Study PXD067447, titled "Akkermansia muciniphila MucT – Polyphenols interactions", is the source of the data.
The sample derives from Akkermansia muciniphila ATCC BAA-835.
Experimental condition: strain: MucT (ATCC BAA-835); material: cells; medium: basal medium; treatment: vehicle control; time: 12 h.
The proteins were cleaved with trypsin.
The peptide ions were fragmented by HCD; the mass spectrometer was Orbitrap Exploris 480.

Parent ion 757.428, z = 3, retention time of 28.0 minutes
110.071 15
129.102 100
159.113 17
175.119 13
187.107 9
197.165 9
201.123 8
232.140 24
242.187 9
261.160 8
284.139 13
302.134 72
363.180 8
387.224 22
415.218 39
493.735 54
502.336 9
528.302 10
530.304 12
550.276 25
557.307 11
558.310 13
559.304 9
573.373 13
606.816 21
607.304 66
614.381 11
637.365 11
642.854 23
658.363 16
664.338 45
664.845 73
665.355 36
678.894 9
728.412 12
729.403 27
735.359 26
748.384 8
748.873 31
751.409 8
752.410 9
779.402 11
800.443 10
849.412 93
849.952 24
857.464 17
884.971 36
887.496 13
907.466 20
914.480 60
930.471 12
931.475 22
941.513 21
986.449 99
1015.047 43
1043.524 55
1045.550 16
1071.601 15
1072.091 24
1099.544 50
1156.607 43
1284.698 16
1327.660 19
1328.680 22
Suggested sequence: KLFLAGADAVKLEGGAAQAGNIR
Confidence: 0.99
Modifications: none
Chemical formula: C100H168N30O30
Calculated monoisotopic mass: 2269.2543 Da
Share of listed intensity explained: 28%
Protein match: 3-methyl-2-oxobutanoate hydroxymethyltransferase (panB, B2UME9)
Position in protein: 103-125
Measured neutral mass: 2269.262 Da
Residues the ladder does not order: G6-A9, A19-I22
Ions assigned:
175.119 → y1
530.304 → y5
658.363 → y6
729.403 → y7
800.443 → y8
857.464 → y9
914.480 → y10
1043.524 → y11
1156.607 → y12
1284.698 → y13
642.854 → y13^2
884.971 → y19^2
941.513 → y20^2
1015.047 → y21^2
1071.601 → y22^2
242.187 → b2
502.336 → b4
573.373 → b5
887.496 → b9
614.381 → b12^2
678.894 → b13^2
Further peaks fit a co-eluting peptide: SVDILHNQPFMGR (2+), giving b2 187.107, y2 232.140, b3 302.134, y3 363.180, b4 415.218, b5 528.302, y5 607.304, y6 735.359, b7 779.402, b8 907.466, y9 1099.544, y11 1327.660